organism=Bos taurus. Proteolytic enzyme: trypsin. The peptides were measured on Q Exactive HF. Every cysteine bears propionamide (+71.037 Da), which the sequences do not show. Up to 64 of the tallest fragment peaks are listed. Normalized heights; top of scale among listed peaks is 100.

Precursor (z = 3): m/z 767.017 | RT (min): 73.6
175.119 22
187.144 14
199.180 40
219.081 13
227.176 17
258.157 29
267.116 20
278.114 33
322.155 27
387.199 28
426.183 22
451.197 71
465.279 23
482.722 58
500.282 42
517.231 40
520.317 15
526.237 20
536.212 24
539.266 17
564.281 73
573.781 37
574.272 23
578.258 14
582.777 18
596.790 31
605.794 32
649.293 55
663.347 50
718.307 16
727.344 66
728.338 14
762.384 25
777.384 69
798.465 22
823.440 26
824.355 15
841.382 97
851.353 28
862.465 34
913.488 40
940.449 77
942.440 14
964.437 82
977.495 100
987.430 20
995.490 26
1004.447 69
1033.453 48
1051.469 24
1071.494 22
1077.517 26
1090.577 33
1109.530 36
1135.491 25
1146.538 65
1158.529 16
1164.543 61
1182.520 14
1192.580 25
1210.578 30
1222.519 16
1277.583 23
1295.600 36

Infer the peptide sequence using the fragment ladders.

The precursor is at m/z 767.017, its charge is 3+, and its neutral mass is 2298.029 Da.

y-ion ladder, read starting at the C-terminus, from H2O plus a proton (19.018):
y1 175.119: +156.101 = R
y2 322.155: +147.036 = M(+15.99)
y3 451.197: +129.042 = E
y4 564.281: +113.084 = L/I
y5 727.344: +163.063 = Y
y6 841.382: +114.038 = N
y7 1004.447: +163.065 = Y
y8 1135.491: +131.044 = M
y9 1222.519: +87.028 = S
Subtracting the last y ion from MH+: 1076.52 = a gap, not read here

b ions, from the N-terminus, starting at a proton (1.007):
b? 578.258: +577.251 = a gap, not read here
b? 649.293: +71.035 = A
b? 762.384: +113.091 = L/I
b? 964.437: +202.053 = a gap that could be D + S
b? 1077.517: +113.080 = L/I
b? 1164.543: +87.026 = S
b? 1295.600: +131.057 = M

The steps fix (577.251 Da)AL(202.053 Da)LSMYNYLEM[+15.9949]R, where a mass stands for residues that they leave open. Any L could be I.

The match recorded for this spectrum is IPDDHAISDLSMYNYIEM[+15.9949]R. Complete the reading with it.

577.251 = IPDDH (calculated 577.250)
202.053 = SD (calculated 202.059)
The peptide's calculated mass is 2298.030 Da.

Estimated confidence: secure, 99%
Fragment annotation:
y6: 841.382
b9: 964.437
y7-CH4SO: 940.449
y4: 564.281
y3: 451.197
y6-CH4SO: 777.384
y7: 1004.447
y5: 727.344
b11-H2O: 1146.538
b11: 1164.543
b9 2+: 482.722
b6: 649.293
y5-CH4SO: 663.347
y4-CH4SO: 500.282
b11-H2O 2+: 573.781
b12: 1295.600
int(YN): 278.114
y2-CH4SO: 258.157
y3-CH4SO: 387.199
y2: 322.155
b10: 1077.517
b7: 762.384
y8: 1135.491
int(PDDHA): 536.212
b12-H2O: 1277.583
y8-CH4SO: 1071.494
y1: 175.119
y16 2+: 987.430
b11 2+: 582.777
b10 2+: 539.266
y9-CH4SO: 1158.529
y9: 1222.519
y6-NH3: 824.355
b5: 578.258
int(SM): 219.081
Probable co-eluting peptide: IITHPNFNGNTLDNDIM[+15.9949]LIK (3+, m/z 767.06): b2 227.176, b4 465.279, y4 520.317, b7 823.440, y7 862.465, y8 977.495, y9 1090.577